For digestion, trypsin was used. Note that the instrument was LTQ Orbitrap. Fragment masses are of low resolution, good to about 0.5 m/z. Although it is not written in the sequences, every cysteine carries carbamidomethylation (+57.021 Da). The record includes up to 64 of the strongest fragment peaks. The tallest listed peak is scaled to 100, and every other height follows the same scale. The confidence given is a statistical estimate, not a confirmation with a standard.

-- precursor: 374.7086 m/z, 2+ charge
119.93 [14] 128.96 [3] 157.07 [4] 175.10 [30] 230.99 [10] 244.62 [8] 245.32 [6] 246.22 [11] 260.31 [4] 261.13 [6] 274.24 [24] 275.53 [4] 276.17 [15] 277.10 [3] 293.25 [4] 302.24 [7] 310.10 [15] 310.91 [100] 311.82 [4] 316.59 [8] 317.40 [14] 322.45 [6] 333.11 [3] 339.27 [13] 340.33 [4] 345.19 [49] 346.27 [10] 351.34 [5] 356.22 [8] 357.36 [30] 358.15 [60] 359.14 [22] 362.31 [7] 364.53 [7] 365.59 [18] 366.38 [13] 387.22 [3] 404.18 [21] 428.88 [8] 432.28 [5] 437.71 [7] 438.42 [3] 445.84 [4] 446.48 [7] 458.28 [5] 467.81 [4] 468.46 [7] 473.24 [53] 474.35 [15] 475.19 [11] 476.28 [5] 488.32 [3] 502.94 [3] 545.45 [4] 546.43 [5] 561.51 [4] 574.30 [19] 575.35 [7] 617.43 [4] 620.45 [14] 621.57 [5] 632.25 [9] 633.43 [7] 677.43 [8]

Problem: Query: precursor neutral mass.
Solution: 747.403 Da, which is the difference m/z − 1.00728 multiplied by 2.

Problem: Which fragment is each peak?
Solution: 310.91 [y5^2]; 473.24 [y4]; 345.19 [y3]; 175.10 [y1]; 274.24 [y2]; 404.18 [b4]; 574.30 [b6]; 365.59 [precursor-18^2]; 276.17 [b3]; 474.35 [y4 iso1]; 620.45 [y5]; 119.93 [Imm-F]; 339.27 [y6^2]; 677.43 [y6]; 575.35 [b6 iso1]; 458.28 [b5-17]; 621.57 [y5 iso1]; 157.07 [y1-18]; 128.96 [b2]; 387.22 [b4-17]

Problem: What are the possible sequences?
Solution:
* AGFQAVR: 0.99